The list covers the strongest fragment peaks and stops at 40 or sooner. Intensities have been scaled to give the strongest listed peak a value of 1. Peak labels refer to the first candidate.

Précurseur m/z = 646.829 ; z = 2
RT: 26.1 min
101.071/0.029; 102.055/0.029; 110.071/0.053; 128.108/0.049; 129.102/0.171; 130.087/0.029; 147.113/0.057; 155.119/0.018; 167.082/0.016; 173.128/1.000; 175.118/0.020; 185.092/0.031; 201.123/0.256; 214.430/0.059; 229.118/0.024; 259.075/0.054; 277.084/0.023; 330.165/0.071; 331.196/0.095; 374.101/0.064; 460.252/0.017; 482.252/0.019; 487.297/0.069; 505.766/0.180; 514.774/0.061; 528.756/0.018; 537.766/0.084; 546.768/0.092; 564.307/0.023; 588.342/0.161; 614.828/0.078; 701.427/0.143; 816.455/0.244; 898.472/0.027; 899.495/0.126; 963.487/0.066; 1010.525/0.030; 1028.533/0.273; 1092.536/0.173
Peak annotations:
mz,ion
147.11,y1
331.20,y3
487.30,y4
588.34,y5
701.43,y6
816.46,y7
963.49,y8
482.25,y8(2+)
1092.54,y9
546.77,y9(2+)
201.12,b2
330.17,b3
129.10,y1-H2O
130.09,y1-NH3
899.50,y8-CH4SO
1028.53,y9-CH4SO
514.77,y9-CH4SO(2+)
537.77,y9-H2O(2+)
173.13,a2
614.83,precursor-CH4SO(2+)
167.08,int. PS-H2O
185.09,int. PS
229.12,int. VE
259.08,int. EM(+15.99)-H2O
277.08,int. EM(+15.99)
102.06,Imm-E
Leading candidate: TVEM(+15.99)DLTRPSK
How sure: 99%
Bonds covered: 8 of 10; Protein: Reelin (DPMN_131701, A0A9D4FR46); Organism: Dreissena polymorpha; Observed mass: 1291.643 Da

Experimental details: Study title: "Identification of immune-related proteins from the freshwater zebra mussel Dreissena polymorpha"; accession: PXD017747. The sample comes from Dreissena polymorpha. Protein cleavage by trypsin. The mass spectrometer used for acquisition was Q Exactive HF.